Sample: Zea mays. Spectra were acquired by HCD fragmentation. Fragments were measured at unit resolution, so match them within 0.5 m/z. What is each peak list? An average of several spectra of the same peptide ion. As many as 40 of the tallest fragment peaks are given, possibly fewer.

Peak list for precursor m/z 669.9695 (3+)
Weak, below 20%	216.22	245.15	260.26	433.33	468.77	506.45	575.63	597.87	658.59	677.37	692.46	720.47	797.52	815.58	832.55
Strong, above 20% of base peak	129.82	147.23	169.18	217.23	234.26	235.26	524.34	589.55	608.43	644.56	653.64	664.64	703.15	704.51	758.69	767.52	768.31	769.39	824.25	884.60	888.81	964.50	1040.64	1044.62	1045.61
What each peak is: y1 147.23; a2 217.23; b2 245.15; y2 260.26; b7(2+) 433.33; y4 506.45; b5 608.43; b6 768.31; b6 isotope 769.39; y6 797.52; y7 884.60; b8 964.50; y8 1044.62; y8 isotope 1045.61
Peptide call: DEPHEC(+57.02)PVC(+57.02)SQYFVLK (confident)
Modifications: carbamidomethylation on C6 and carbamidomethylation on C9; Chemical formula: C88H130N22O28S2; Calculated monoisotopic mass: 2006.8866 Da; Share of listed intensity explained: 39%; Cleavages seen: 10 of 15